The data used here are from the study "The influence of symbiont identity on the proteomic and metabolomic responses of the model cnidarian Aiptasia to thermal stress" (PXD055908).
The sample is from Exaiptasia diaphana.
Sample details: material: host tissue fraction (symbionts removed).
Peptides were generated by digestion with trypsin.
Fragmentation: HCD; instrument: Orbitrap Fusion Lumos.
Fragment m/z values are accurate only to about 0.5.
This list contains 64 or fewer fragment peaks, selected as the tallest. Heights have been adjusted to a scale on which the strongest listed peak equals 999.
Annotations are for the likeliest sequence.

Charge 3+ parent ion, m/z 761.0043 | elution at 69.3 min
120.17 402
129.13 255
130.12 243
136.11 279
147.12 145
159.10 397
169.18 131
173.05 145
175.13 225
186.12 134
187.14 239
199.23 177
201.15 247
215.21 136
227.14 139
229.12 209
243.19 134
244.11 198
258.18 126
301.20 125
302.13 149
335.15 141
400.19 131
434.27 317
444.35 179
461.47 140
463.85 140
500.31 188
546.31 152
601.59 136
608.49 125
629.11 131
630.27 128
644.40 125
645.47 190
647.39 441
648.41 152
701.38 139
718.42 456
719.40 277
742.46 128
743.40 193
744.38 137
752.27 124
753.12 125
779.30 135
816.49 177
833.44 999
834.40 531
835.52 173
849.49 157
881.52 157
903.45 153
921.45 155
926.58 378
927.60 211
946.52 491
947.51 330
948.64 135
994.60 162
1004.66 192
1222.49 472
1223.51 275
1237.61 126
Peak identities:
175.13,y1
335.15,y2
434.27,y3
647.39,y5
718.42,y6
833.44,y7
946.52,y8
244.11,b2
444.35,b4
921.45,b8
1222.49,b10
903.45,b8-18
701.38,y6-17 or b6-18
159.10,imm(W)
648.41,y5 M+1
947.51,y8 M+1
1223.51,b10 M+1
Sequence: WGTVC(+57.02)DDSWDIIDANVVC(+57.02)R [99%]
Mods: carbamidomethylation on C5 and carbamidomethylation on C18; Theoretical neutral mass: 2279.9940 Da; Cleavages seen: 11 of 18; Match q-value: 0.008; Taxon: Exaiptasia diaphana; Precursor neutral mass: 2279.991 Da